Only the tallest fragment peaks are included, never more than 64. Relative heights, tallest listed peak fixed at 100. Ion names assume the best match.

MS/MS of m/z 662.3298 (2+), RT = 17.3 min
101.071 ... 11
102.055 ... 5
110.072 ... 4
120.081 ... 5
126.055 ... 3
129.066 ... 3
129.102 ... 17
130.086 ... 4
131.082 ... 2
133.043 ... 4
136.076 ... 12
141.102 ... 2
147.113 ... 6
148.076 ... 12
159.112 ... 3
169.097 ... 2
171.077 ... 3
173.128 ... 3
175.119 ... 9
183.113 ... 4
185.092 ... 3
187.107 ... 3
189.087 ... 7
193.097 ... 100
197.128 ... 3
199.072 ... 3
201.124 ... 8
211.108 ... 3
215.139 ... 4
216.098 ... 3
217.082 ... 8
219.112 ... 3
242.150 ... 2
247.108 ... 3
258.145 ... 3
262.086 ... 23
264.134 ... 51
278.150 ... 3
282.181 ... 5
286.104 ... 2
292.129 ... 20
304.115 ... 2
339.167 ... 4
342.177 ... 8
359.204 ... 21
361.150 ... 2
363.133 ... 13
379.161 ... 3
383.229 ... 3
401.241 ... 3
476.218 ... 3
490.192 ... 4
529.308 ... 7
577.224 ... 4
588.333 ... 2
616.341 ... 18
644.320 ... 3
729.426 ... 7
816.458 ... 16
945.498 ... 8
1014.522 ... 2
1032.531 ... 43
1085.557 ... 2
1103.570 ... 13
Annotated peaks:
y(1) 175.12
y(3) 359.20
y(5) 529.31
y(6) 616.34
y(7) 729.43
y(8) 816.46
y(9) 945.50
y(10) 1032.53
y(11) 1103.57
b(2) 292.13
b(3) 379.16
y(3)-NH3 342.18
y(10)-H2O 1014.52
y(11)-H2O 1085.56
b(3)-H2O 361.15
b(4)-H2O 490.19
b(5)-H2O 577.22
a(1) 193.10
a(2) 264.13
internal SI-CO 173.13
internal SI-H2O 183.11
internal PS 185.09
internal SE-CO 189.09
internal SE-H2O 199.07
internal SI 201.12
internal SE 217.08
internal ISG 258.15
internal SES-H2O 286.10
internal SES 304.12
imm E 102.06
imm Y 136.08
Putative IDs:
* [+57.0215]-YASESISGIPSR, 0.75

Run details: Proteins were subjected to digestion with trypsin. Mass spectrometer: Q Exactive HF. Fragmentation method: HCD.